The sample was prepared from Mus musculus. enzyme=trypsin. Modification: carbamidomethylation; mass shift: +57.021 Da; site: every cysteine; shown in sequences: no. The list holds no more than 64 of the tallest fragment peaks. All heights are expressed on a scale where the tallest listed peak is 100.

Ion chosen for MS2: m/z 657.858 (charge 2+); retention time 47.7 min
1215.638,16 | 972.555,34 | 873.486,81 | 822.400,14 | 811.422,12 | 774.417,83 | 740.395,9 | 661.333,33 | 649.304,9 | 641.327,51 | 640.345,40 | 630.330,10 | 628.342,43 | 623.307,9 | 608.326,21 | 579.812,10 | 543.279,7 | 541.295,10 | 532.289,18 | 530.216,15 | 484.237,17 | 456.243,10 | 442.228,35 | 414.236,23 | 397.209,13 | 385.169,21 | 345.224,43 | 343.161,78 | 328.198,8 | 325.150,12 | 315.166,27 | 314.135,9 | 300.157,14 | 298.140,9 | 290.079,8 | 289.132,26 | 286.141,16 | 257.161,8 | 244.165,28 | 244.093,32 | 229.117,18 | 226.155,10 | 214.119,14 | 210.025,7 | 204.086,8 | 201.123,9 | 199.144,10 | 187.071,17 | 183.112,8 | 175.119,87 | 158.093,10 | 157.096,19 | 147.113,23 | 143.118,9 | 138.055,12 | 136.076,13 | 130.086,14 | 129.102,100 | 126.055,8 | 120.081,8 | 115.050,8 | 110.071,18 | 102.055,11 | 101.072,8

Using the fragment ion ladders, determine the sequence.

With m/z 657.858 and charge 2+, the precursor has a neutral mass of 1313.701 Da.

y-ion ladder, read starting at the C-terminus, from H2O plus a proton (19.018):
y1 147.113: +128.095 = K
y2 244.165: +97.052 = P
y4 532.289: +288.124 = possibly C(+57.02) + K (order not shown)
y5 661.333: +129.044 = E
y6 774.417: +113.084 = L/I
y7 873.486: +99.069 = V
y8 972.555: +99.069 = V
y? 1215.638: +243.083 = possibly D + Q, or E + N, or G + W (order not shown)
Last y ion to MH+: 99.07 = V

The b-ion series, read from the N-terminus, with a start of 1.007 (one proton):
b? 157.096: +156.089 = possibly R, or G + V (order not shown)
b? 214.119: +57.023 = G
b? 343.161: +129.042 = E
b? 442.228: +99.067 = V
b? 541.295: +99.067 = V

Joining the ladders at b 157.096 and y 1215.638: 57.02 = G

These singly charged ions give only part of the sequence: VGGEVVLE[288.124]PK. L is written for L/I.

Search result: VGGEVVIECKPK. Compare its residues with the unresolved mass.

The gap of 288.124 is C[Carbamidomethyl]K, calculated 288.126.
The whole peptide comes to 1313.701 Da, against 1313.701 measured.

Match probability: 99%
Fragment matches:
| m/z | ion |
|---|---|
| 102.06 | immonium E |
| 115.05 | internal GG |
| 129.10 | a2 |
| 130.09 | y1-NH3 |
| 147.11 | y1 |
| 157.10 | b2 |
| 187.07 | internal GE |
| 199.14 | internal VV |
| 201.12 | internal EV-CO |
| 214.12 | b3 |
| 226.16 | y2-H2O |
| 229.12 | internal EV |
| 244.09 | internal GGE |
| 244.17 | y2 |
| 286.14 | internal GEV |
| 289.13 | internal CK |
| 290.08 | internal EC |
| 315.17 | a4 |
| 325.15 | b4-H2O |
| 343.16 | b4 |
| 414.24 | a5 |
| 442.23 | b5 |
| 532.29 | y4 |
| 541.30 | b6 |
| 579.81 | y10 2+ |
| 608.33 | y11 2+ |
| 661.33 | y5 |
| 774.42 | y6 |
| 873.49 | y7 |
| 972.56 | y8 |
| 1215.64 | y11 |